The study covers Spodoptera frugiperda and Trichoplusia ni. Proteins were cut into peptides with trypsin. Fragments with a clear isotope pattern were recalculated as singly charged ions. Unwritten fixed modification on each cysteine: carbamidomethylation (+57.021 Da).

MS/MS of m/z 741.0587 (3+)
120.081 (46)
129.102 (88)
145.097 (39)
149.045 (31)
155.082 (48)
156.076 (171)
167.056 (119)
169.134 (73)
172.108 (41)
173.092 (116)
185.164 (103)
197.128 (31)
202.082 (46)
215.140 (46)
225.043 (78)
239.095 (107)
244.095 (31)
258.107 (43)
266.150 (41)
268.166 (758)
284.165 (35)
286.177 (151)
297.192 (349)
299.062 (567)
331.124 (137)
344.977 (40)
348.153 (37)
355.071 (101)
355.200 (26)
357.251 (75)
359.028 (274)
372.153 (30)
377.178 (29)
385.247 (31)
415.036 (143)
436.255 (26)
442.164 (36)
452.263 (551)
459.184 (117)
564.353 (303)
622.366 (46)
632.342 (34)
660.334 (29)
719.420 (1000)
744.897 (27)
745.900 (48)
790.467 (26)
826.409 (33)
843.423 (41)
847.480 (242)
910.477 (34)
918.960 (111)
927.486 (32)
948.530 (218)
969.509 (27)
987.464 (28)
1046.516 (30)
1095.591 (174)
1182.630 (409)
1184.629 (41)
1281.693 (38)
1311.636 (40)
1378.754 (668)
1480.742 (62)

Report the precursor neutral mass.
The m/z less the proton mass (1.00728), all multiplied by 3, is 2220.154 Da.

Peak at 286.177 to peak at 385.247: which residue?
The gap comes to 99.070. The residue that fits is valine (V), residue mass 99.068.

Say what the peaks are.
y1 (156.076), y4 (452.263), y6 (622.366), y7 (719.420), y8 (790.467), y9 (847.480), y10 (948.530), y11 (1095.591), y12 (1182.630), y13 (1281.693), y14 (1378.754), y18^2+ (918.960), b2 (173.092), b3 (286.177), b4 (385.247), b8 (843.423), y13-18^2+ (632.342), y15-18^2+ (744.897), b2-18 (155.082), b3-18 (268.166), b8-17 (826.409), a2 (145.097), a4 (357.251), internal PV-28 (169.134), internal PV (197.128), internal SN (202.082), internal TL (215.140), internal NE (244.095), internal EQ (258.107), internal PAK (297.192), internal SNE (331.124), internal NEQ (372.153), internal PGLPA (436.255), internal SNEQ (459.184), internal PGLPAK (564.353), imm(F) (120.081)

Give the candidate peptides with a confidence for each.
ATLVSNEQPVSFTGAPGLPAKH
Confidence in the match: very high, 99%

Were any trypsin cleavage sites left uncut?
1: after K21.

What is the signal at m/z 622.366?
At m/z 622.366: y6, corresponding to the last 6 residues (GLPAKH), charge 1+.

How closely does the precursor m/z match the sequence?
Calculated m/z: 741.0586; error: +0.2 ppm.

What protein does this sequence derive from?
Calcium channel flower (LOC113501107, A0A7E5WCP3, Trichoplusia ni), residues 174 to 195.